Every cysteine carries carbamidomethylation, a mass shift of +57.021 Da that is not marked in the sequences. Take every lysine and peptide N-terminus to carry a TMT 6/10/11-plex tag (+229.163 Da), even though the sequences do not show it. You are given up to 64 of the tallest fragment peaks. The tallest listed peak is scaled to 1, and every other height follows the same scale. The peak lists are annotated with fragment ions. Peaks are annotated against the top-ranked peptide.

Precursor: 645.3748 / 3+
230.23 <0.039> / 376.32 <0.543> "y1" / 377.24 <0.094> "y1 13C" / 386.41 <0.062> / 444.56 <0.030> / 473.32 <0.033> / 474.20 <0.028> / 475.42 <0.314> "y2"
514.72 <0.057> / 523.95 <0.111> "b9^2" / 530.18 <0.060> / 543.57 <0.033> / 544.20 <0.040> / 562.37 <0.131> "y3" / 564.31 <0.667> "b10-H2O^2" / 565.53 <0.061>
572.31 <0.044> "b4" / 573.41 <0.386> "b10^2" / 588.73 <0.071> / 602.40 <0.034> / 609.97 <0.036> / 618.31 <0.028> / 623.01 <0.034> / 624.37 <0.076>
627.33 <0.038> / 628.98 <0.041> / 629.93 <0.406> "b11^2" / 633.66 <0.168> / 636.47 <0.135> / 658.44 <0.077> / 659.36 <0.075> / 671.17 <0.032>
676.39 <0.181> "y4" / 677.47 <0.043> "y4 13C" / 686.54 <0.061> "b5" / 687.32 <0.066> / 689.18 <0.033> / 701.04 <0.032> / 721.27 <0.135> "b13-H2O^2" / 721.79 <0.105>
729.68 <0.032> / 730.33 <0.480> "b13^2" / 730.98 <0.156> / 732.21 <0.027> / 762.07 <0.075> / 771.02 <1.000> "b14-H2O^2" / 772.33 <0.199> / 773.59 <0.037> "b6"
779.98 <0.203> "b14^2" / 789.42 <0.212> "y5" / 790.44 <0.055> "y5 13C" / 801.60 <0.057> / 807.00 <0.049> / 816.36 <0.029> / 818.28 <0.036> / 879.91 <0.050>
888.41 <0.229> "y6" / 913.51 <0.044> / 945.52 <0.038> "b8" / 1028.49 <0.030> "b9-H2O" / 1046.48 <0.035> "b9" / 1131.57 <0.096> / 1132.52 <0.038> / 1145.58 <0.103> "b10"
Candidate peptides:
#1 SGVVNSGDTVLNSVK	99%
Mods: only the fixed ones
Molecular formula: C77[13C]8H146N20[15N]2O28
Theoretical neutral mass: 1933.0886 Da
Matched intensity: 70%
Backbone bonds with an ion: 10 of 14
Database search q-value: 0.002
Taxon: Escherichia coli
Precursor neutral mass: 1933.103 Da
Termini: one end was not made by the enzyme
Residues whose order the peaks leave open: S1-V4, G7-D8

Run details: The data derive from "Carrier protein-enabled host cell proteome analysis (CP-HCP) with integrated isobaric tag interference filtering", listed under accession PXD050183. Sample species: Escherichia coli. Sample details: strain: DH5-alpha; material: cell lysate digest; medium: LB broth. For digestion, trypsin was used. Spectra from Orbitrap Fusion, fragmentation method CID. Low-resolution MS/MS; allow 0.5 m/z on fragment masses.